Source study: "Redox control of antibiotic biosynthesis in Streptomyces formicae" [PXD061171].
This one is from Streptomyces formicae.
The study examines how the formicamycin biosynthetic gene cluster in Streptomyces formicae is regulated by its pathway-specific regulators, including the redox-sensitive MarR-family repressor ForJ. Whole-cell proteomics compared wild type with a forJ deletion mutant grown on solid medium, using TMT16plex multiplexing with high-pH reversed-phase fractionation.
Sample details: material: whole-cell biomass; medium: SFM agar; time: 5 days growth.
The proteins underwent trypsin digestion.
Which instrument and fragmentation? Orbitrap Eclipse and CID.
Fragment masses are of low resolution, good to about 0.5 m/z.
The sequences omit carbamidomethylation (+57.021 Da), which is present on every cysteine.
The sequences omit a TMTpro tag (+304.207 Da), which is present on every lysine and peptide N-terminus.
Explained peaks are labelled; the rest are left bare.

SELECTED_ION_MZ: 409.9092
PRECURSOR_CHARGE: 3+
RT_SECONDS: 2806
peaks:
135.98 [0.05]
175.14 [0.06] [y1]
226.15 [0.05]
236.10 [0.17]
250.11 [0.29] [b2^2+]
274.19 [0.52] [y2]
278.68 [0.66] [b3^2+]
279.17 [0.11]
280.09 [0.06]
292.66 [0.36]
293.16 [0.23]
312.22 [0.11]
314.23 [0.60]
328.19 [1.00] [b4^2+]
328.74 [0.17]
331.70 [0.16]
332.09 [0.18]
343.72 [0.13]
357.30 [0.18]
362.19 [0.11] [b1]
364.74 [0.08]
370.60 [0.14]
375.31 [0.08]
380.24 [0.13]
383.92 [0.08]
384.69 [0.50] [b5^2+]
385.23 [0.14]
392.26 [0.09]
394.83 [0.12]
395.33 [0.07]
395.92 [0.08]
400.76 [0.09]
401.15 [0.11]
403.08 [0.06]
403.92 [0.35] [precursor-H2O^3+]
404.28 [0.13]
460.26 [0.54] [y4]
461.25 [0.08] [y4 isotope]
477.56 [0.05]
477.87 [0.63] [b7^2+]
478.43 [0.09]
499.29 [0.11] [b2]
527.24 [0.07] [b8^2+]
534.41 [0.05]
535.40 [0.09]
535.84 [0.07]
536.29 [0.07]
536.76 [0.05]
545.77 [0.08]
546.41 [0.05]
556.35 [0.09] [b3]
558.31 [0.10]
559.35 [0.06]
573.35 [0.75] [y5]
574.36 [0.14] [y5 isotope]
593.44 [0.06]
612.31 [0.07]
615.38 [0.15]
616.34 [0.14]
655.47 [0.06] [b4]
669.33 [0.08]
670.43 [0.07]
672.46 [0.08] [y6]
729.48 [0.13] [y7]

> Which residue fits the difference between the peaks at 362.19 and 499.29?
That is a gap of 137.10, so it matches histidine (H) (residue mass 137.06).

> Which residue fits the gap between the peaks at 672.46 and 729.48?
Subtraction gives 57.02, which matches the residue mass of glycine (G) (57.02).

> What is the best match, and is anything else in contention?
1. GHGVLGEVR 0.99

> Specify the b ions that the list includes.
b1, b2, b3, b4, b5, b7 and b8.

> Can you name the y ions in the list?
y1, y2, y4, y5, y6 and y7.